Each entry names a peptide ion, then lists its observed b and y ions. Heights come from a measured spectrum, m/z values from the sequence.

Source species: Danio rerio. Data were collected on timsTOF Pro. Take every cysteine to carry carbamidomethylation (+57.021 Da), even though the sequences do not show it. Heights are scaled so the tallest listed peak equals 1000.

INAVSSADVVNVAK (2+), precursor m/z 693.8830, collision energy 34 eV
228.134 Th, 185 b2
299.171 Th, 1000 b3
317.218 Th, 265 y3
398.240 Th, 301 b4
431.261 Th, 253 y4
485.272 Th, 40 b5
530.330 Th, 458 y5
572.304 Th, 165 b6
629.398 Th, 201 y6
744.425 Th, 245 y7
758.368 Th, 145 b8
815.462 Th, 209 y8
857.436 Th, 44 b9
902.494 Th, 149 y9
989.526 Th, 426 y10
1088.595 Th, 177 y11
1159.632 Th, 84 y12
1169.616 Th, 40 b12
1273.675 Th, 88 y13

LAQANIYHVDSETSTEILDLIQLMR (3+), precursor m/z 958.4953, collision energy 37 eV
306.159 Th, 1000 y2
313.187 Th, 374 b3
384.224 Th, 654 b4
387.239 Th, 355 y6++
419.243 Th, 682 y3
456.240 Th, 421 b8++
498.267 Th, 215 b5
501.294 Th, 542 y8++
547.302 Th, 757 y4
557.836 Th, 84 y9++
563.288 Th, 262 b10++
611.351 Th, 430 b6
660.386 Th, 645 y5
671.325 Th, 84 b12++
672.881 Th, 365 y11++
721.849 Th, 262 b13++
765.365 Th, 907 b14++
773.470 Th, 636 y6
774.414 Th, 224 b7
815.889 Th, 299 b15++
831.443 Th, 505 y14++
880.410 Th, 458 b16++
888.497 Th, 962 y7
911.473 Th, 664 b8
936.952 Th, 523 b17++
993.494 Th, 514 b18++
1001.581 Th, 84 y8
1010.542 Th, 224 b9
1050.536 Th, 84 y18++
1051.008 Th, 383 b19++
1107.550 Th, 327 b20++
1114.665 Th, 234 y9
1132.067 Th, 467 y19++
1164.092 Th, 365 b21++
1212.601 Th, 168 b11
1228.121 Th, 383 b22++
1281.149 Th, 103 y22++
1284.663 Th, 355 b23++
1345.179 Th, 187 y23++

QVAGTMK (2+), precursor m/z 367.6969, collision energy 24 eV
278.153 Th, 261 y2
299.171 Th, 67 b3
356.193 Th, 336 b4
379.201 Th, 306 y3
436.222 Th, 306 y4
457.241 Th, 321 b5
507.260 Th, 1000 y5
588.281 Th, 82 b6
606.328 Th, 403 y6

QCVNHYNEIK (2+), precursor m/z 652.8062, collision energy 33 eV
260.197 Th, 1000 y2
289.096 Th, 574 b2
388.165 Th, 530 b3
389.239 Th, 348 y3
502.208 Th, 296 b4
503.282 Th, 496 y4
639.267 Th, 391 b5
666.346 Th, 391 y5
802.330 Th, 235 b6
803.405 Th, 261 y6
916.373 Th, 156 b7
917.448 Th, 504 y7
1016.516 Th, 287 y8
1045.416 Th, 304 b8
1158.500 Th, 96 b9
1176.547 Th, 78 y9

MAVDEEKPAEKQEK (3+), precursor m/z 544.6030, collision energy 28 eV
203.085 Th, 1000 b2
276.155 Th, 667 y2
404.214 Th, 158 y3
532.309 Th, 386 y4
608.314 Th, 965 y10++
661.352 Th, 333 y5
665.828 Th, 737 y11++
715.362 Th, 912 y12++
732.389 Th, 368 y6
750.881 Th, 912 y13++
829.441 Th, 842 y7
957.536 Th, 368 y8
1086.579 Th, 702 y9

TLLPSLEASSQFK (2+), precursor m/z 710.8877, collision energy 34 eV
215.139 Th, 1000 b2
294.181 Th, 60 y2
328.223 Th, 330 b3
422.240 Th, 235 y3
509.272 Th, 105 y4
512.308 Th, 125 b5
596.304 Th, 115 y5
625.392 Th, 115 b6
667.341 Th, 205 y6
796.384 Th, 300 y7
909.468 Th, 295 y8
912.504 Th, 45 b9
996.500 Th, 255 y9
999.536 Th, 110 b10
1093.552 Th, 100 y10

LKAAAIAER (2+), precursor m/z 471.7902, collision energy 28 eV
242.186 Th, 157 b2
304.162 Th, 168 y2
313.223 Th, 157 b3
375.199 Th, 97 y3
455.298 Th, 75 b5
488.283 Th, 340 y4
559.320 Th, 179 y5
568.382 Th, 149 b6
630.357 Th, 519 y6
639.419 Th, 142 b7
701.394 Th, 1000 y7
829.489 Th, 149 y8

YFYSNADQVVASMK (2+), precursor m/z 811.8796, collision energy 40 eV
278.153 Th, 151 y2
311.139 Th, 1000 b2
365.185 Th, 388 y3
436.222 Th, 416 y4
474.202 Th, 171 b3
535.291 Th, 282 y5
561.234 Th, 384 b4
634.359 Th, 196 y6
675.277 Th, 90 b5
746.314 Th, 86 b6
762.418 Th, 229 y7
861.341 Th, 49 b7
877.445 Th, 453 y8
948.482 Th, 229 y9
989.400 Th, 86 b8
1062.525 Th, 526 y10
1088.468 Th, 155 b9
1149.557 Th, 224 y11
1312.620 Th, 176 y12

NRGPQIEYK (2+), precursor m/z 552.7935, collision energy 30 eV
271.151 Th, 370 b2
310.176 Th, 678 y2
328.173 Th, 260 b3
425.226 Th, 68 b4
439.219 Th, 68 y3
552.303 Th, 493 y4
553.284 Th, 1000 b5
666.368 Th, 425 b6
777.414 Th, 82 y6
795.411 Th, 706 b7
834.436 Th, 260 y7
958.474 Th, 247 b8

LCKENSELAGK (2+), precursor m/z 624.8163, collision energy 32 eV
204.134 Th, 943 y2
274.122 Th, 371 b2
275.171 Th, 471 y3
388.255 Th, 314 y4
402.217 Th, 671 b3
517.298 Th, 529 y5
531.260 Th, 571 b4
604.330 Th, 286 y6
645.302 Th, 400 b5
718.373 Th, 1000 y7
732.334 Th, 486 b6
847.416 Th, 957 y8
861.377 Th, 129 b7
974.461 Th, 314 b8
975.511 Th, 1000 y9
1045.498 Th, 314 b9
1102.520 Th, 129 b10
1135.541 Th, 271 y10

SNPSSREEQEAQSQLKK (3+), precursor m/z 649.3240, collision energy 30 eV
388.292 Th, 256 y3
401.743 Th, 273 y7++
508.226 Th, 326 b9++
572.747 Th, 250 b10++
603.382 Th, 227 y5
715.811 Th, 192 b13++
731.441 Th, 58 y6
780.902 Th, 448 y13++
802.478 Th, 52 y7
824.418 Th, 122 y14++
872.945 Th, 1000 y15++
1015.444 Th, 116 b9
1059.579 Th, 105 y9
1343.582 Th, 52 b12

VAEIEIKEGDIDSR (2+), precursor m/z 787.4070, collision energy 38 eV
262.151 Th, 1000 y2
300.155 Th, 527 b3
413.239 Th, 252 b4
490.262 Th, 282 y4
542.282 Th, 397 b5
605.289 Th, 69 y5
655.366 Th, 168 b6
662.310 Th, 76 y6
791.353 Th, 382 y7
912.504 Th, 176 b8
919.448 Th, 305 y8
1032.532 Th, 191 y9
1084.552 Th, 298 b10
1161.575 Th, 69 y10
1274.659 Th, 92 y11
1312.663 Th, 290 b12